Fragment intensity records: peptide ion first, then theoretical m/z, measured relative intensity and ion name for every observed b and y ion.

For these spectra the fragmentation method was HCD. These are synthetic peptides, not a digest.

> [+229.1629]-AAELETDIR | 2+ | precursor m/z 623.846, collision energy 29
175.119	5	y1
288.203	100	y2
301.207	3	b1
501.287	4	b3
504.278	4	y4
614.371	4	b4
743.414	8	b5
746.404	3	y6
844.461	1	b6
875.447	1	y7
946.484	3	y8
959.488	86	b7
1072.572	3	b8

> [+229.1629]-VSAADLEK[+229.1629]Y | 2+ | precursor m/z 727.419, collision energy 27
329.239	53	b1
416.271	14	b2
487.308	18	b3
539.339	34	y2
558.345	14	b4
636.882	74	b8++
668.382	15	y3
673.372	89	b5
781.466	93	y4
786.456	19	b6
896.493	22	y5
915.498	42	b7
967.530	27	y6
1038.567	19	y7
1125.599	100	y8

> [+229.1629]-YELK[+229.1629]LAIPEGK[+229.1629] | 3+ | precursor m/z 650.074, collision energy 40
330.200	7	y4++
376.276	8	y1
393.234	11	b1
433.297	38	y2
496.813	35	b4++
522.276	19	b2
553.355	56	b5++
562.340	15	y3
588.873	84	b6++
635.360	9	b3
645.415	21	b7++
657.431	2	y8++
659.393	100	y4
713.974	3	y9++
772.477	10	y5
778.495	2	y10++
843.514	7	y6
956.598	3	y7
992.618	5	b4
1105.702	5	b5
1176.739	6	b6
1289.823	2	b7

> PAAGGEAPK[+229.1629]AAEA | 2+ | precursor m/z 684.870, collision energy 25
169.097	48	b2
219.098	6	y2
240.134	51	b3
297.156	30	b4
354.177	11	b5
483.220	52	b6
540.306	10	b10++
554.257	57	b7
575.825	15	b11++
815.482	100	y6
886.520	38	y7
1072.584	14	y9
1129.605	10	y10